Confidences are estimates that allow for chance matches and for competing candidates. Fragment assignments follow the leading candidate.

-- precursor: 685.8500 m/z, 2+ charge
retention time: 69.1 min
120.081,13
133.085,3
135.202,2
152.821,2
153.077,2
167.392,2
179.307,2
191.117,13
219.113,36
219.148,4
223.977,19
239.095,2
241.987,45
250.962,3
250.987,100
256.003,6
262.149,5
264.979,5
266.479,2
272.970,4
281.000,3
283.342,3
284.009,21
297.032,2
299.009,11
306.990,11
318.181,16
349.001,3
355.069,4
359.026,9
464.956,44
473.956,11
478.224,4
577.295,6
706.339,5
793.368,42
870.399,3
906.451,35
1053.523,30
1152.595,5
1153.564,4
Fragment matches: imm. F at 120.081 | a2 at 191.117 | b2 at 219.113 | y2 at 262.149 | b3 at 318.181 | y4 at 478.224 | y5 at 577.295 | y6 at 706.339 | y7 at 793.368 | y8 at 906.451 | y9 at 1053.523 | y10 at 1152.595
Match: FAVFLSEVSESR
Match confidence: 75%
Other contenders: FAVFLSEVSEN[Deamidated]K (15%)
More than one peptide fits the precursor and some of the fragments.

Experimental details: Sample: Homo sapiens. enzyme=trypsin. Fragmentation | HCD.